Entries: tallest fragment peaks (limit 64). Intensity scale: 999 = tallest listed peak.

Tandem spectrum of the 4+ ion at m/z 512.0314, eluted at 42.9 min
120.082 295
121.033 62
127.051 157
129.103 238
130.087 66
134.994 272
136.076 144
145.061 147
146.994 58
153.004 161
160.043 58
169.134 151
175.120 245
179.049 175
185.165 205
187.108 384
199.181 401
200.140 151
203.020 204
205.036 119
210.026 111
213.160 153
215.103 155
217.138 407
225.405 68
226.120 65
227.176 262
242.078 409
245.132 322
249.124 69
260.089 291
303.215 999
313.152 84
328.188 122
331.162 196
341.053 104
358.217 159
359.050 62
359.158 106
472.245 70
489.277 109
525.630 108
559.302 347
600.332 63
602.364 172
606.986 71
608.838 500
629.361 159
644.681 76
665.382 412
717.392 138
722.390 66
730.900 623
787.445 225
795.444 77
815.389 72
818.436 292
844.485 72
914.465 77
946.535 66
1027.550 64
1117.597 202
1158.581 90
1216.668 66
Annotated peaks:
b2-H2O+	127.051
b2+	145.061
y1+	175.120
internal VI-CO	185.165
internal DV-CO	187.108
internal II-CO	199.181
internal VI	213.160
internal DV	215.103
internal IM-CO	217.138
internal II	227.176
b3-H2O+	242.078
internal IM	245.132
b3+	260.089
y2+	303.215
internal DVI	328.188
a4+	331.162
internal IIM	358.217
b4+	359.158
b5+	472.245
y4+	489.277
y10++	559.302
y11-NH3++	600.332
y5+	602.364
y11++	608.838
y12++	665.382
y6+	717.392
b14++	722.390
y13++	730.900
y14++	787.445
y7+	818.436
y8+	946.535
y10+	1117.597
y11+	1216.668
Best hit: GSDVIIMLVGNKTDLADKR (prob. 99%)
PTMs: none
Elemental formula: C87H153N25O29S
Calculated monoisotopic mass: 2044.0987 Da
Matched intensity: 70%

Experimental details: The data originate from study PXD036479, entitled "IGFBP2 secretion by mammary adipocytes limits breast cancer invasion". The biological source of the sample is Homo sapiens. The sample: material: conditioned medium; extract: GFP-trap immunoprecipitation after DTBP cross-linking. The digest was prepared with trypsin. The spectra come from Q Exactive HF, and fragmentation was by HCD.